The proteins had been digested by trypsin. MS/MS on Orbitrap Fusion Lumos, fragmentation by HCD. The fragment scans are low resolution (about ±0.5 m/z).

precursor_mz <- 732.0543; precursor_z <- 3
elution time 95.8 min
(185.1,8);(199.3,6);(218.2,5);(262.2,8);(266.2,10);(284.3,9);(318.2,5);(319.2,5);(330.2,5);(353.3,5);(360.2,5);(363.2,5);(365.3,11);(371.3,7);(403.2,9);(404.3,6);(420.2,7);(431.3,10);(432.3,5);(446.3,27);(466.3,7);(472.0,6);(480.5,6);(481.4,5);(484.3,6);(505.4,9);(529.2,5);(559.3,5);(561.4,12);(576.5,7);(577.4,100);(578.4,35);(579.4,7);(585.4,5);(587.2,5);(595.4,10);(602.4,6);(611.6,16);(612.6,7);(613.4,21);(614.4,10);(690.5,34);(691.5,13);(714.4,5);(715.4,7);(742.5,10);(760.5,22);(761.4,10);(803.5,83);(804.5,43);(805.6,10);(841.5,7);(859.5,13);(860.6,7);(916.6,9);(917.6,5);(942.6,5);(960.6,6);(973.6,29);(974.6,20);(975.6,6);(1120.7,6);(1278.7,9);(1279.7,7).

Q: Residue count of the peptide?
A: Residue count: 20.

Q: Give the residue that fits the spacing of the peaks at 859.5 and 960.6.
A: Gap: 101.1 | Match: threonine (T) | Residue mass: 101.0

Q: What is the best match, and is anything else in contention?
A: PSVSLEFVTNM[Oxidation]GIIIPDFAK
Probability correct: 99%

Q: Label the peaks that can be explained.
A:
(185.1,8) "b2";(199.3,6) "unknown";(218.2,5) "y2";(262.2,8) "unknown";(266.2,10) "b3-18";(284.3,9) "b3";(318.2,5) "unknown";(319.2,5) "unknown";(330.2,5) "unknown";(353.3,5) "b4-18";(360.2,5) "unknown";(363.2,5) "unknown";(365.3,11) "y3";(371.3,7) "b4";(403.2,9) "unknown";(404.3,6) "unknown";(420.2,7) "unknown";(431.3,10) "unknown";(432.3,5) "unknown";(446.3,27) "unknown";(466.3,7) "b5-18";(472.0,6) "unknown";(480.5,6) "y4";(481.4,5) "unknown";(484.3,6) "b5";(505.4,9) "unknown";(529.2,5) "unknown";(559.3,5) "y5-18";(561.4,12) "unknown";(576.5,7) "unknown";(577.4,100) "y5";(578.4,35) "y5 13C";(579.4,7) "unknown";(585.4,5) "a6";(587.2,5) "unknown";(595.4,10) "b6-18";(602.4,6) "b11-18^2+";(611.6,16) "b11^2+";(612.6,7) "unknown";(613.4,21) "b6";(614.4,10) "b6 13C";(690.5,34) "y6";(691.5,13) "y6 13C";(714.4,5) "unknown";(715.4,7) "unknown";(742.5,10) "b7-18";(760.5,22) "b7";(761.4,10) "b7 13C";(803.5,83) "y7";(804.5,43) "y7 13C";(805.6,10) "unknown";(841.5,7) "b8-18";(859.5,13) "b8";(860.6,7) "b8 13C";(916.6,9) "y8";(917.6,5) "y8 13C";(942.6,5) "b9-18";(960.6,6) "b9";(973.6,29) "y9";(974.6,20) "y9 13C";(975.6,6) "unknown";(1120.7,6) "y10";(1278.7,9) "b12";(1279.7,7) "b12 13C".

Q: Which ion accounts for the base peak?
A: Peak at m/z 577.4, assigned y5: the last 5 residues (PDFAK), charge 1+.

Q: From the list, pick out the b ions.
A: b2, b3, b4, b5, b6, b7, b8, b9, b11 and b12.

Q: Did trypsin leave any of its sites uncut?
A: Count: 0.

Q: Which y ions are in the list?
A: y2, y3, y4, y5, y6, y7, y8, y9 and y10.